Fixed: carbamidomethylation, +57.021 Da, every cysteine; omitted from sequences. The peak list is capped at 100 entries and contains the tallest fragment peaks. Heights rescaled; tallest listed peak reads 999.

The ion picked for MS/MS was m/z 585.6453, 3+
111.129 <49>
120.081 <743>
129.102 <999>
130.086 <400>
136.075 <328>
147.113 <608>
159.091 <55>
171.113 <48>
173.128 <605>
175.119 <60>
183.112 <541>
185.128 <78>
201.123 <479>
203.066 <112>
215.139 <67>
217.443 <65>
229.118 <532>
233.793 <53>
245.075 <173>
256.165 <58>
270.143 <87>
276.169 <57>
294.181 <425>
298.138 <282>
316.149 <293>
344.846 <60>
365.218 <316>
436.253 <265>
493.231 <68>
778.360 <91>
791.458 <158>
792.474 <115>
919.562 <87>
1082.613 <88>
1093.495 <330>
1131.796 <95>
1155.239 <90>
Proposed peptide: LDSIDEYKEIIAAFK (prob. 99%)
Molecular formula: C81H127N17O26 | Precursor error: +0.1 ppm | Intensity explained: 82% | Bond coverage: 10 of 14 | Protein match: Uncharacterized protein (HMPREF9195_00673, A0AA87NUT8) | Observed mass: 1753.914 Da
Fragment annotation: 129.102 -> y1-H2O, 120.081 -> Imm-F, 147.113 -> y1, 183.112 -> y3^2, 229.118 -> b2, 201.123 -> a2, 294.181 -> y2, 130.086 -> y1-NH3, 1093.495 -> b9, 136.075 -> Imm-Y, 365.218 -> y3, 316.149 -> b3, 298.138 -> b3-H2O, 436.253 -> y4, 245.075 -> int. DE, 791.458 -> y7, 203.066 -> int. DS, 1082.613 -> y9, 919.562 -> y8, 185.128 -> int. IA, 256.165 -> int. IAA, 276.169 -> y2-H2O

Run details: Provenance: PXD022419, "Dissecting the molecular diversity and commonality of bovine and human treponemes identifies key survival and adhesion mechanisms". Recorded for this sample: material: cell pellet. Cleaved with trypsin. Spectra from Q Exactive.